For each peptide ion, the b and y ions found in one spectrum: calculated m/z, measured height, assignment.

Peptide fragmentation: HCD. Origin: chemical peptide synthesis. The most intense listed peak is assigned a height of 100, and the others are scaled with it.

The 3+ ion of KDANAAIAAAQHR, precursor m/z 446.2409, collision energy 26
```text
Masse 653.348, Int. 100 [y6]
Masse 571.283, Int. 93 [b6]
Masse 582.311, Int. 86 [y5]
Masse 511.274, Int. 56 [y4]
Masse 684.367, Int. 45 [b7]
Masse 327.178, Int. 42 [y6++]
Masse 500.246, Int. 34 [b5]
Masse 440.236, Int. 32 [y3]
Masse 291.659, Int. 24 [y5++]
Masse 766.432, Int. 20 [y7]
Masse 604.810, Int. 18 [y12++]
Masse 755.405, Int. 17 [b8]
Masse 378.206, Int. 15 [b8++]
Masse 286.145, Int. 14 [b6++]
Masse 256.140, Int. 13 [y4++]
Masse 312.178, Int. 13 [y2]
Masse 383.720, Int. 13 [y7++]
Masse 342.687, Int. 11 [b7++]
Masse 175.119, Int. 10 [y1]
Masse 547.297, Int. 7 [y11++]
Masse 413.725, Int. 6 [b9++]
Masse 826.442, Int. 6 [b9]
Masse 429.209, Int. 4 [b4]
Masse 156.593, Int. 3 [y2++]
Masse 244.129, Int. 3 [b2]
Masse 250.627, Int. 3 [b5++]
Masse 419.238, Int. 3 [y8++]
Masse 511.778, Int. 3 [y10++]
Masse 837.469, Int. 3 [y8]
Masse 220.622, Int. 1 [y3++]
Masse 315.166, Int. 1 [b3]
Masse 454.757, Int. 1 [y9++]
Masse 897.479, Int. 1 [b10]
```

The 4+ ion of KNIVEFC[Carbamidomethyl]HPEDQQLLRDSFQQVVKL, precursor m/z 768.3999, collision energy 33
```text
Masse 260.197, Int. 100 [y2]
Masse 359.265, Int. 18 [y3]
Masse 829.069, Int. 18 [b20+++]
Masse 829.753, Int. 18 [y20+++]
Masse 871.755, Int. 18 [b21+++]
Masse 356.229, Int. 15 [b3]
Masse 1022.047, Int. 15 [y17++]
Masse 243.145, Int. 13 [b2]
Masse 786.383, Int. 10 [b19+++]
Masse 872.767, Int. 10 [y21+++]
Masse 455.298, Int. 8 [b4]
Masse 737.360, Int. 8 [b18+++]
Masse 905.790, Int. 8 [y22+++]
Masse 1028.498, Int. 8 [b8]
Masse 1179.071, Int. 8 [b19++]
Masse 458.334, Int. 5 [y4]
Masse 514.753, Int. 5 [b8++]
Masse 584.340, Int. 5 [b5]
Masse 681.701, Int. 5 [y17+++]
Masse 685.314, Int. 5 [b11++]
Masse 780.730, Int. 5 [y19+++]
Masse 891.439, Int. 5 [b7]
Masse 981.499, Int. 5 [y24+++]
Masse 1243.100, Int. 5 [b20++]
Masse 1244.126, Int. 5 [y20++]
Masse 627.800, Int. 3 [b10++]
Masse 731.409, Int. 3 [b6]
Masse 813.372, Int. 3 [b13++]
Masse 851.486, Int. 3 [y14++]
Masse 904.778, Int. 3 [b22+++]
Masse 943.485, Int. 3 [y23+++]
Masse 1090.577, Int. 3 [y18++]
```

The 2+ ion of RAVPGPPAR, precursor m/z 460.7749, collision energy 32
```text
Masse 481.288, Int. 100 [b5]
Masse 594.336, Int. 81 [y6]
Masse 175.119, Int. 78 [y1]
Masse 764.441, Int. 47 [y8]
Masse 327.214, Int. 32 [b3]
Masse 746.431, Int. 28 [b8]
Masse 693.404, Int. 23 [y7]
Masse 440.262, Int. 15 [y4]
Masse 297.672, Int. 13 [y6++]
Masse 289.674, Int. 11 [b6++]
Masse 497.283, Int. 9 [y5]
Masse 228.146, Int. 6 [b2]
Masse 675.394, Int. 3 [b7]
Masse 220.634, Int. 2 [y4++]
Masse 241.148, Int. 2 [b5++]
Masse 246.156, Int. 2 [y2]
Masse 343.209, Int. 2 [y3]
```

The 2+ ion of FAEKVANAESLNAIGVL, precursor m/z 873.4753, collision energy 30
```text
Masse 673.341, Int. 100 [b13++]
Masse 637.822, Int. 29 [b12++]
Masse 646.356, Int. 17 [b6]
Masse 1345.675, Int. 17 [b13]
Masse 575.319, Int. 15 [b5]
Masse 960.479, Int. 15 [b9]
Masse 1047.510, Int. 13 [b10]
Masse 231.170, Int. 12 [y2]
Masse 524.259, Int. 12 [b10++]
Masse 219.113, Int. 10 [b2]
Masse 760.399, Int. 10 [b7]
Masse 831.436, Int. 10 [b8]
Masse 1160.595, Int. 10 [b11]
Masse 348.155, Int. 8 [b3]
Masse 401.276, Int. 8 [y4]
Masse 476.250, Int. 8 [b4]
Masse 758.394, Int. 6 [b15++]
Masse 1274.638, Int. 6 [b12]
Masse 132.102, Int. 5 [y1]
Masse 288.192, Int. 5 [y3]
Masse 480.743, Int. 5 [b9++]
Masse 580.801, Int. 5 [b11++]
Masse 1458.759, Int. 4 [b14]
Masse 1515.780, Int. 4 [b15]
Masse 729.883, Int. 3 [b14++]
Masse 807.928, Int. 2 [b16++]
Masse 472.313, Int. 1 [y5]
```

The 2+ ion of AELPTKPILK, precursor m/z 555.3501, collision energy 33
```text
Masse 796.529, Int. 100 [y7]
Masse 201.087, Int. 99 [b2]
Masse 398.768, Int. 71 [y7++]
Masse 470.334, Int. 53 [y4]
Masse 147.113, Int. 31 [y1]
Masse 455.310, Int. 22 [y8++]
Masse 260.197, Int. 19 [y2]
Masse 699.476, Int. 17 [y6]
Masse 598.429, Int. 12 [y5]
Masse 909.613, Int. 10 [y8]
Masse 314.171, Int. 8 [b3]
Masse 850.503, Int. 4 [b8]
Masse 519.832, Int. 3 [y9++]
Masse 373.281, Int. 2 [y3]
Masse 963.587, Int. 2 [b9]
```

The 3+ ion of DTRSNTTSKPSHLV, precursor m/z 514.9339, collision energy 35
```text
Masse 656.816, Int. 100 [b12++]
Masse 552.314, Int. 29 [y5]
Masse 231.170, Int. 17 [y2]
Masse 574.258, Int. 12 [b5]
Masse 675.306, Int. 11 [b6]
Masse 863.385, Int. 9 [b8]
Masse 368.229, Int. 8 [y3]
Masse 767.441, Int. 8 [y7]
Masse 776.353, Int. 7 [b7]
Masse 338.156, Int. 5 [b6++]
Masse 588.286, Int. 5 [b11++]
Masse 680.409, Int. 5 [y6]
Masse 585.809, Int. 4 [y11++]
Masse 276.661, Int. 3 [y5++]
Masse 373.183, Int. 3 [b3]
Masse 455.261, Int. 3 [y4]
Masse 713.358, Int. 3 [b13++]
Masse 991.480, Int. 3 [b9]
Masse 118.086, Int. 2 [y1]
Masse 340.708, Int. 2 [y6++]
Masse 460.215, Int. 2 [b4]
Masse 868.489, Int. 2 [y8]
Masse 217.082, Int. 1 [b2]
Masse 384.224, Int. 1 [y7++]
Masse 434.748, Int. 1 [y8++]
Masse 544.770, Int. 1 [b10++]
```

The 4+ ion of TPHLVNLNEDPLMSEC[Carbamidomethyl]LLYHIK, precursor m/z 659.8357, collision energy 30
```text
Masse 752.389, Int. 100 [y12++]
Masse 662.362, Int. 43 [b6]
Masse 1162.593, Int. 34 [y9]
Masse 560.319, Int. 29 [y4]
Masse 673.403, Int. 25 [y5]
Masse 647.320, Int. 23 [y10++]
Masse 775.446, Int. 23 [b7]
Masse 501.928, Int. 21 [y12+++]
Masse 809.902, Int. 19 [y13++]
Masse 1293.633, Int. 19 [y10]
Masse 397.256, Int. 18 [y3]
Masse 548.319, Int. 15 [b5]
Masse 946.518, Int. 15 [y7]
Masse 874.423, Int. 12 [y14++]
Masse 147.113, Int. 11 [y1]
Masse 703.862, Int. 11 [y11++]
Masse 260.197, Int. 10 [y2]
Masse 786.487, Int. 10 [y6]
Masse 449.251, Int. 9 [b4]
Masse 581.800, Int. 9 [y9++]
Masse 889.489, Int. 9 [b8]
Masse 1075.560, Int. 9 [y8]
Masse 331.685, Int. 8 [b6++]
Masse 336.167, Int. 7 [b3]
Masse 388.227, Int. 6 [b7++]
Masse 445.248, Int. 6 [b8++]
Masse 931.445, Int. 6 [y15++]
Masse 1133.559, Int. 6 [b10]
Masse 540.270, Int. 3 [y13+++]
Masse 1406.717, Int. 3 [y11]
Masse 1503.770, Int. 3 [y12]
Masse 199.108, Int. 2 [b2]
Masse 337.205, Int. 2 [y5++]
Masse 509.769, Int. 2 [b9++]
```

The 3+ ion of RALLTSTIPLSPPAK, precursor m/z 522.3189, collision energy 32
```text
Masse 709.424, Int. 100 [y7]
Masse 743.441, Int. 50 [b7]
Masse 412.255, Int. 42 [y4]
Masse 355.216, Int. 38 [y7++]
Masse 499.287, Int. 27 [y5]
Masse 856.525, Int. 20 [b8]
Masse 454.314, Int. 12 [b4]
Masse 612.372, Int. 9 [y6]
Masse 555.361, Int. 8 [b5]
Masse 642.393, Int. 6 [b6]
Masse 147.113, Int. 5 [y1]
Masse 278.184, Int. 5 [b5++]
Masse 315.203, Int. 4 [y3]
Masse 341.230, Int. 2 [b3]
Masse 411.758, Int. 1 [y8++]
Masse 822.508, Int. 1 [y8]
Masse 1010.588, Int. 1 [y10]
```

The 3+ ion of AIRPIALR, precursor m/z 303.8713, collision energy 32
```text
Masse 175.119, Int. 100 [y1]
Masse 569.377, Int. 80 [y5]
Masse 359.240, Int. 64 [y3]
Masse 363.243, Int. 45 [y6++]
Masse 419.785, Int. 40 [y7++]
Masse 341.230, Int. 30 [b3]
Masse 288.203, Int. 26 [y2]
Masse 551.366, Int. 25 [b5]
Masse 472.324, Int. 22 [y4]
Masse 438.282, Int. 20 [b4]
Masse 185.128, Int. 13 [b2]
Masse 171.118, Int. 9 [b3++]
Masse 285.192, Int. 9 [y5++]
Masse 276.187, Int. 3 [b5++]
```

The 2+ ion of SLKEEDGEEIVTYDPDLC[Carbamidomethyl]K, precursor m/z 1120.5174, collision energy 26
```text
Masse 632.307, Int. 100 [y5]
Masse 1011.445, Int. 36 [y8]
Masse 702.330, Int. 32 [b6]
Masse 747.334, Int. 28 [y6]
Masse 1229.590, Int. 24 [b11]
Masse 1110.514, Int. 20 [y9]
Masse 1130.521, Int. 16 [b10]
Masse 1608.728, Int. 16 [b14]
Masse 307.143, Int. 12 [y2]
Masse 420.228, Int. 12 [y3]
Masse 910.398, Int. 12 [y7]
Masse 1020.459, Int. 12 [y17++]
Masse 1538.704, Int. 12 [y13]
Masse 458.261, Int. 8 [b4]
Masse 587.304, Int. 8 [b5]
Masse 888.395, Int. 8 [b8]
Masse 1017.437, Int. 8 [b9]
Masse 1223.598, Int. 8 [y10]
Masse 1352.640, Int. 4 [y11]
Masse 1493.701, Int. 4 [b13]
```

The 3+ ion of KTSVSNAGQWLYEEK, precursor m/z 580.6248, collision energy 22
```text
Masse 867.425, Int. 100 [y6]
Masse 568.261, Int. 88 [y4]
Masse 681.345, Int. 72 [y5]
Masse 873.442, Int. 51 [b9]
Masse 434.216, Int. 38 [y6++]
Masse 617.325, Int. 31 [b6]
Masse 159.095, Int. 28 [b3++]
Masse 530.265, Int. 28 [b10++]
Masse 688.362, Int. 28 [b7]
Masse 344.685, Int. 27 [b7++]
Masse 437.225, Int. 24 [b9++]
Masse 745.384, Int. 24 [b8]
Masse 373.196, Int. 23 [b8++]
Masse 995.483, Int. 15 [y7]
Masse 1052.505, Int. 15 [y8]
Masse 405.198, Int. 14 [y3]
Masse 416.250, Int. 12 [b4]
Masse 586.807, Int. 12 [b11++]
Masse 276.155, Int. 11 [y2]
Masse 498.245, Int. 11 [y7++]
Masse 1059.522, Int. 11 [b10]
Masse 341.176, Int. 8 [y5++]
Masse 147.113, Int. 7 [y1]
Masse 526.756, Int. 7 [y8++]
Masse 503.282, Int. 6 [b5]
Masse 562.275, Int. 6 [y9++]
Masse 309.166, Int. 5 [b6++]
Masse 662.812, Int. 3 [y11++]
Masse 668.338, Int. 3 [b12++]
Masse 732.859, Int. 3 [b13++]
Masse 230.150, Int. 2 [b2]
Masse 797.381, Int. 2 [b14++]
Masse 1123.542, Int. 2 [y9]
Masse 1172.606, Int. 2 [b11]
Masse 755.862, Int. 1 [y13++]
```

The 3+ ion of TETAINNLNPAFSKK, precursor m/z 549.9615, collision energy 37
```text
Masse 677.398, Int. 100 [y6]
Masse 231.098, Int. 56 [b2]
Masse 791.441, Int. 40 [y7]
Masse 509.308, Int. 26 [y4]
Masse 403.182, Int. 21 [b4]
Masse 1132.611, Int. 19 [y10]
Masse 362.240, Int. 18 [y3]
Masse 904.525, Int. 16 [y8]
Masse 147.113, Int. 15 [y1]
Masse 580.345, Int. 15 [y5]
Masse 339.203, Int. 12 [y6++]
Masse 1018.568, Int. 12 [y9]
Masse 275.208, Int. 11 [y2]
Masse 332.145, Int. 11 [b3]
Masse 744.352, Int. 10 [b7]
Masse 516.266, Int. 8 [b5]
Masse 630.309, Int. 8 [b6]
Masse 396.224, Int. 3 [y7++]
Masse 566.809, Int. 3 [y10++]
Masse 1245.695, Int. 2 [y11]
```